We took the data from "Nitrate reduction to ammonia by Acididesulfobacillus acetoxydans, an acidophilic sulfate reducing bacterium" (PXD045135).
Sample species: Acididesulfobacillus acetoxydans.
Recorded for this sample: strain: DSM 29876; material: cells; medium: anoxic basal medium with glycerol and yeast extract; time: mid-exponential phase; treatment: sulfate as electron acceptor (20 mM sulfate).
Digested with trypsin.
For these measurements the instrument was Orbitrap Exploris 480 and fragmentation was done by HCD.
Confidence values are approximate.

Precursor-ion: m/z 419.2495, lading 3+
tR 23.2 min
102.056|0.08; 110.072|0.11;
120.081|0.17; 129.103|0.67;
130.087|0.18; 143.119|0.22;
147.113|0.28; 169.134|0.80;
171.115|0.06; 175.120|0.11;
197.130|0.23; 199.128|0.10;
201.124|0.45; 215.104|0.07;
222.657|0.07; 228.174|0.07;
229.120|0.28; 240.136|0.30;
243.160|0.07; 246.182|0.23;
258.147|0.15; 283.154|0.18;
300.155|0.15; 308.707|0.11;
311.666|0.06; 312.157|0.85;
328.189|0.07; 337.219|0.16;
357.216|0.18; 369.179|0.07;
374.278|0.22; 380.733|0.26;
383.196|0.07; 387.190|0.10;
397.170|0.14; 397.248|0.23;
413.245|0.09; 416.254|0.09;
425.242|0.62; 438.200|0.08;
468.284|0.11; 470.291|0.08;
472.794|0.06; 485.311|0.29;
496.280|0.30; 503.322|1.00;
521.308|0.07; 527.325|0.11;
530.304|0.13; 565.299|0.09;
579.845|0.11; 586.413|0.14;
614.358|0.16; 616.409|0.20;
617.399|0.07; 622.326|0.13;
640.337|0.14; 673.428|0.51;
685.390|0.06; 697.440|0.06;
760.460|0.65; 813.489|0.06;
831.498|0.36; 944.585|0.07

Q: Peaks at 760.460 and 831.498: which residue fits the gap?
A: Between the peaks lies a gap of 71.038, matching alanine (A), for which the residue mass is 71.037.

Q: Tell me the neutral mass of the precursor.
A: From (m/z − 1.00728) × 3 we get 1254.727 Da.

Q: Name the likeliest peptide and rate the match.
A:
  PVDLASGIEKVK [99%]

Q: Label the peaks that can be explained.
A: y1+ (147.113), y2+ (246.182), y3+ (374.278), y4+ (503.322), y5+ (616.409), y5++ (308.707), y6+ (673.428), y6++ (337.219), y7+ (760.460), y7++ (380.733), y8+ (831.498), y8++ (416.254), y9+ (944.585), y9++ (472.794), y10++ (530.304), y11++ (579.845), b2+ (197.130), b3+ (312.157), b4+ (425.242), b5+ (496.280), b7+ (640.337), y1-H2O+ (129.103), y1-NH3+ (130.087), y2-H2O+ (228.174), y4-H2O+ (485.311), y4-H2O++ (243.160), y8-H2O+ (813.489), y10-H2O++ (521.308), b6-H2O+ (565.299), b7-H2O+ (622.326), a2+ (169.134), a4+ (397.248), a5+ (468.284), prec-H2O+++ (413.245), int GI-CO (143.119), int GI (171.115), int DL-CO (201.124), int VD (215.104), int DL (229.120), int EK-H2O (240.136), int EK (258.147), int DLA (300.155), int VDL (328.189), int EKV (357.216), int DLAS (387.190), imm(E) (102.056)

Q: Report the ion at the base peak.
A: Assignment for m/z 503.322: y4+, i.e. the last 4 residues (EKVK), charge 1+.

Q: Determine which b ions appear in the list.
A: b2, b3, b4, b5 and b7.